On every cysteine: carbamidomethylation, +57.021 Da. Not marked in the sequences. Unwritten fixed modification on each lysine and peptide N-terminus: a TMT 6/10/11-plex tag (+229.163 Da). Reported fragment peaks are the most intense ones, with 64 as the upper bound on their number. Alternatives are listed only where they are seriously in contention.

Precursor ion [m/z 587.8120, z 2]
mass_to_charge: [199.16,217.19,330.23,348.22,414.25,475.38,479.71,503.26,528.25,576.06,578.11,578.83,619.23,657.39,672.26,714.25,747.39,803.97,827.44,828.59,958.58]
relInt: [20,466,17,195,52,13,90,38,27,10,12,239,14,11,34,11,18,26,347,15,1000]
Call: LCPGGIMPT [0.99]
Chemical formula: C48[13C]4H88N11[15N]O14S2
Monoisotopic mass: 1173.6089 Da
Intensity explained: 89%
Cleavages seen: 4 of 8
Measured neutral mass: 1173.609 Da
Assigned peaks: 199.16 = y2-H2O, 217.19 = y2, 348.22 = y3, 503.26 = b2, 578.83 = precursor-H2O^2, 657.39 = b4, 672.26 = y7, 827.44 = b6, 828.59 = b6 M+1, 958.58 = b7

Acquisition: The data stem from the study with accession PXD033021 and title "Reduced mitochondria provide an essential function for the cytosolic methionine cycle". The sample under study is from Paratrimastix pyriformis. Conditions of this sample: material: cells; tmt channels: differential centrifugation subcellular fractions (LOPIT). Digestion: trypsin. Tandem mass spectra were obtained on Orbitrap Fusion by means of CID fragmentation. Fragment m/z values are accurate only to about 0.5.